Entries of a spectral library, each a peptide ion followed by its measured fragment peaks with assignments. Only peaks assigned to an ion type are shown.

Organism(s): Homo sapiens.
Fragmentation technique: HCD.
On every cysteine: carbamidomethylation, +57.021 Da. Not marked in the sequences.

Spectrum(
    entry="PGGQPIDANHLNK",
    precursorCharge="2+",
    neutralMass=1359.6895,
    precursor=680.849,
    peaks=[(127.087,0.051,"a2"),(129.102,0.278,"y1-18"),(130.086,0.086,"y1-17"),(147.113,0.153,"y1"),(155.081,0.253,"b2"),(183.149,0.053,"int(PI-28)"),(211.144,0.041,"int(PI)"),(212.103,0.241,"b3"),(243.108,0.079,"int(GGQ)"),(244.129,0.048,"y2-17"),(251.149,0.099,"int(HL)"),(261.156,0.230,"y2"),(312.167,0.337,"a4"),(326.173,0.036,"int(PID)"),(340.161,0.851,"b4"),(374.239,0.048,"y3"),(438.172,0.040,"int(DANH)"),(485.235,0.043,"b10-18^2"),(494.238,0.207,"b10^2"),(511.279,0.139,"y9^2"),(599.289,0.039,"b12-17^2"),(608.313,0.046,"y5-17"),(648.309,0.198,"b7-17"),(665.319,0.128,"b7"),(671.842,0.095,"precursor-18^2"),(672.332,0.140,"precursor-17^2"),(696.382,0.186,"y6"),(794.378,0.039,"y7-17"),(811.401,0.188,"y7"),(850.411,0.380,"b9"),(924.492,0.038,"y8"),(987.468,0.213,"b10"),(1003.531,0.047,"y9-18"),(1004.518,0.318,"y9-17"),(1021.544,1.000,"y9"),(1100.532,0.113,"b11")]
)
Probability: 0.99

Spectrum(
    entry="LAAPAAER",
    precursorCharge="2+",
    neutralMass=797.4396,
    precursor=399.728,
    peaks=[(141.103,0.070,"int(AP-28)"),(157.134,0.297,"a2"),(169.098,0.081,"int(AP)"),(175.119,0.103,"y1"),(185.129,0.658,"b2"),(240.135,0.039,"int(AAP)"),(256.166,0.093,"b3"),(272.148,0.624,"y5^2"),(304.163,0.011,"y2"),(307.667,0.109,"y6^2"),(358.173,0.019,"y3-17"),(369.178,0.023,"int(PAAE)"),(375.199,0.089,"y3"),(446.237,0.273,"y4"),(526.266,0.055,"y5-17"),(543.290,1.000,"y5"),(596.312,0.025,"y6-18"),(597.305,0.025,"y6-17"),(614.327,0.461,"y6"),(685.364,0.332,"y7")]
)
Probability: 0.99